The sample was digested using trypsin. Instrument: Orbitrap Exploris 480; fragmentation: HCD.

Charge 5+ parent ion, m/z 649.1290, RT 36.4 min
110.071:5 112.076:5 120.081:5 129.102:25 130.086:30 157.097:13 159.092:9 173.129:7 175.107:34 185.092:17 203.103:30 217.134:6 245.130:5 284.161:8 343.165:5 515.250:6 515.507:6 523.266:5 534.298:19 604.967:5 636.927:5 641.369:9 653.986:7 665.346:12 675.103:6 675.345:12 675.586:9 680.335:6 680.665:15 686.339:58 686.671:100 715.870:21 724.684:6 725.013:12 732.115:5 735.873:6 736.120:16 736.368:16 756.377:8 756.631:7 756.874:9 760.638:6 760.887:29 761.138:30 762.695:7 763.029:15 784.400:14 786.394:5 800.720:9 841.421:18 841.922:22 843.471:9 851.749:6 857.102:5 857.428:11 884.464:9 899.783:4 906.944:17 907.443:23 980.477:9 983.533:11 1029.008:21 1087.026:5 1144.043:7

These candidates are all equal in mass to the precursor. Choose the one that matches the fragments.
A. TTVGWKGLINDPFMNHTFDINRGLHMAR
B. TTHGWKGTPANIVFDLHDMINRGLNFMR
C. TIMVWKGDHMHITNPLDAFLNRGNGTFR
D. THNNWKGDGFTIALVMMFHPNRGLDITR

Selected: A, TTVGWKGLINDPFMNHTFDINRGLHMAR. Matched ions (b and y): 17 for A, 1 for B, 0 for C and 1 for D.

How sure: 99%
Labelled peaks: 110.071 immonium H; 120.081 immonium F; 159.092 immonium W; 175.107 a2; 185.092 b2-H2O; 203.103 b2; 284.161 b3-H2O; 523.266 y13+++; 534.298 y9++; 604.967 y15+++; 653.986 y16+++; 665.346 y11++; 686.339 y17+++; 686.671 y17+++ isotope; 715.870 y12++; 724.684 y18+++; 725.013 y18+++ isotope; 762.695 y19+++; 763.029 y19+++ isotope; 784.400 y13++; 841.421 y14++; 841.922 y14++ isotope; 843.471 b8; 899.783 y23+++; 906.944 y15++; 907.443 y15++ isotope; 980.477 y16++; 1029.008 y17++